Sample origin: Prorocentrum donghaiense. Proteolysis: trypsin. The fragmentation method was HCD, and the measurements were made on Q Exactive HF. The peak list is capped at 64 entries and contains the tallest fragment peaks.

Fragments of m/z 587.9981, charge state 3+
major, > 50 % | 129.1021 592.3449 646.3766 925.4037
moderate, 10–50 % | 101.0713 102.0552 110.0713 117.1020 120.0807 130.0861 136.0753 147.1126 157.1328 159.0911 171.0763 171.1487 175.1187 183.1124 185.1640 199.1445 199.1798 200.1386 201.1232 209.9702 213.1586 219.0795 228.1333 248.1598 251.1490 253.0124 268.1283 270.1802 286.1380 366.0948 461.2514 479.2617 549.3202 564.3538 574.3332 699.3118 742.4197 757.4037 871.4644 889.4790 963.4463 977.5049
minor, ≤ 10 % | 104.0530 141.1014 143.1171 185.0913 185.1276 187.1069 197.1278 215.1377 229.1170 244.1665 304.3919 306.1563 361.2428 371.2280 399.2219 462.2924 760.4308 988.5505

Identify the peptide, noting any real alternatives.
EVLHLPAEVQPSTLTK (prob. 99%)

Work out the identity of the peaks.
101.07 = imm(Q), 102.06 = a1, 110.07 = imm(H), 129.10 = y1-18, 130.09 = y1-17, 147.11 = y1, 201.12 = a2, 229.12 = b2, 248.16 = y2, 268.13 = int PST-18, 286.14 = int PST, 361.24 = y3, 399.22 = int PSTL, 461.25 = b4-18, 462.29 = y4, 479.26 = b4, 549.32 = y5, 564.35 = a5, 574.33 = b5-18, 592.34 = b5, 646.38 = y6, 742.42 = b7-18, 757.40 = y7-17, 760.43 = b7, 871.46 = b8-18, 889.48 = b8, 988.55 = b9

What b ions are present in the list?
b2, b4, b5, b7, b8 and b9.